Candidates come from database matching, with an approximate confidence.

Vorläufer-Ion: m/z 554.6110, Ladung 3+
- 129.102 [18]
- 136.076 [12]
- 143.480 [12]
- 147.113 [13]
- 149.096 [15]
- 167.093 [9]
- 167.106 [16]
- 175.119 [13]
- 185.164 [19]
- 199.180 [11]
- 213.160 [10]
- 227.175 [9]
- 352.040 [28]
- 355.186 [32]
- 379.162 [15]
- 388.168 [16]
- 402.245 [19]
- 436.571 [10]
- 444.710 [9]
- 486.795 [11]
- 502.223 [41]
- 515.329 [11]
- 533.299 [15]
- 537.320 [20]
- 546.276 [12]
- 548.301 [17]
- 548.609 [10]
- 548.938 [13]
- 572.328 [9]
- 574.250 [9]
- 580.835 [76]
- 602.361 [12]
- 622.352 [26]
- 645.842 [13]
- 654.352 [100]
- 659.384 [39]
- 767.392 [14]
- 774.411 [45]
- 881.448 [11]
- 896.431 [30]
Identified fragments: 175.119 -> y1 +R, 402.245 -> y3 +LN, 515.329 -> y4 +I, 602.361 -> y5 +S, 774.411 -> y6 +D(cam), 444.710 -> b8++, 574.250 -> b10++ +D(cam)S, 548.609 -> p-H2O+++, 548.938 -> p-NH3+++, 136.076 -> immonium Y
Peptide: EAPYDPSKD(cam)SILNR
Probability: 35%

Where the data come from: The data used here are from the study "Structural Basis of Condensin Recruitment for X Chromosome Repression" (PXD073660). This sample is of Caenorhabditis elegans origin. Proteolytic enzyme: trypsin. Tandem mass spectra were obtained on Orbitrap Ascend.